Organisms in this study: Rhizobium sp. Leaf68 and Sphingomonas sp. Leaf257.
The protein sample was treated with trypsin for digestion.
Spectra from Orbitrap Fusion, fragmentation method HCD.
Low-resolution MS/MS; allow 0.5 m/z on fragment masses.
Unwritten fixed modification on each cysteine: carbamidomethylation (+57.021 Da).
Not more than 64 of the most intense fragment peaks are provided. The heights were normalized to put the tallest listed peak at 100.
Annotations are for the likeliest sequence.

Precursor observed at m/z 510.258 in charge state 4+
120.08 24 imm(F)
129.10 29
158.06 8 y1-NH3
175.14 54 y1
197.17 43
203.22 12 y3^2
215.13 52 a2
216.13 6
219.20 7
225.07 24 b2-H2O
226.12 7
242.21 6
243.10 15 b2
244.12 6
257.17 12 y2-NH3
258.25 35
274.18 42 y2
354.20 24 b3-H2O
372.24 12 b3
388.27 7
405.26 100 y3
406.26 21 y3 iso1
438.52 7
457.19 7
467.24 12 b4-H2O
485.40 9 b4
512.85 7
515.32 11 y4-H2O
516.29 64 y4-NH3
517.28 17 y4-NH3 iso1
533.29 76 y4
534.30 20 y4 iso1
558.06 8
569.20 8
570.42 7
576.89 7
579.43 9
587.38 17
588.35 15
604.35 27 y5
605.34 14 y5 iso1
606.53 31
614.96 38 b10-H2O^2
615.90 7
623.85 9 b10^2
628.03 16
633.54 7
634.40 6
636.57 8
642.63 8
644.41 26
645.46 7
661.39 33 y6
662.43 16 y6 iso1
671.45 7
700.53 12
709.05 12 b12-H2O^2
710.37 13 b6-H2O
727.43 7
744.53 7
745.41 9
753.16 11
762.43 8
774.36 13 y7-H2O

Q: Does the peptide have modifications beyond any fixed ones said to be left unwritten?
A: No modifications to list.

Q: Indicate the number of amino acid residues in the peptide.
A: A total of 17 residues.

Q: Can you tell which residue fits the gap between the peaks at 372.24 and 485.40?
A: Peak-to-peak difference 113.16; matches leucine or isoleucine (L/I), residue mass 113.08.

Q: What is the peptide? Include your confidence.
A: EIELKDKFENMGAQMVR
P(correct): 0.99

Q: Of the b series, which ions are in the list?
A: b2, b3, b4 and b10.

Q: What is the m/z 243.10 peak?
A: The signal at m/z 243.10 is annotated b2: the first 2 residues (EI), charge 1+.

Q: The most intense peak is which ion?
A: The m/z 405.26 peak is y3, meaning the last 3 residues (MVR), charge 1+.